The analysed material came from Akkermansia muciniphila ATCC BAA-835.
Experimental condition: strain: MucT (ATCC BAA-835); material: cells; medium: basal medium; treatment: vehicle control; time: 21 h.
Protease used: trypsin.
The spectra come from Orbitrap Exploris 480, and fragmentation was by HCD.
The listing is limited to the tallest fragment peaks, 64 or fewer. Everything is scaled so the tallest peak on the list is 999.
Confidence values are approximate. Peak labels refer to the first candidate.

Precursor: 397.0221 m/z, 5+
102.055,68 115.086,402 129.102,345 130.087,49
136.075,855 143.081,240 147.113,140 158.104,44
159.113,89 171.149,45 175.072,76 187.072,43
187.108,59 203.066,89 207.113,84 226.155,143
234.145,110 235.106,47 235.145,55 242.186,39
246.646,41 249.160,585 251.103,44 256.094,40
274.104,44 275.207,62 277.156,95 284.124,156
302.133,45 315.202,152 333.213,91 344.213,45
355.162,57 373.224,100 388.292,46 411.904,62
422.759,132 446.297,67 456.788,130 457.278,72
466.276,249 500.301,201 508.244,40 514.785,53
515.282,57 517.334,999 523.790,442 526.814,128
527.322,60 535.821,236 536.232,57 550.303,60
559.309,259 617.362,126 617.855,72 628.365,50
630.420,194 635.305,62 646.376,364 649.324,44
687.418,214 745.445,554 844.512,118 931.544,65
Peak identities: y1 at 147.113, y3 at 315.202, y3++ at 158.104, y6 at 687.418, y6++ at 344.213, y8++ at 456.788, y9++ at 500.301, y10++ at 535.821, y11+++ at 411.904, b2 at 242.186, b5 at 649.324, y1-H2O at 129.102, y1-NH3 at 130.087, y10-H2O++ at 526.814, int. KPF at 373.224, int. KDYE at 536.232, imm. E at 102.055, imm. Y at 136.075
Assignment: IKDYEVYASPKPFKPAK, 99%
Modified residues: none | Chemical formula: C95H145N21O25 | Precursor error: +1.0 ppm | Protein: Beta-galactosidase (Amuc_1686, B2UM60) | Taxon: Akkermansia muciniphila | Order not shown by the fragments: I1-K2, D3-E5, P10-K11, P12-K14, P15-A16
Likely also present: AADSVVEELKK (3+), giving b2 at 143.081, y2 at 275.207, y3 at 388.292, y4 at 517.334, y5 at 646.376, y6 at 745.445, y7 at 844.512, y8 at 931.544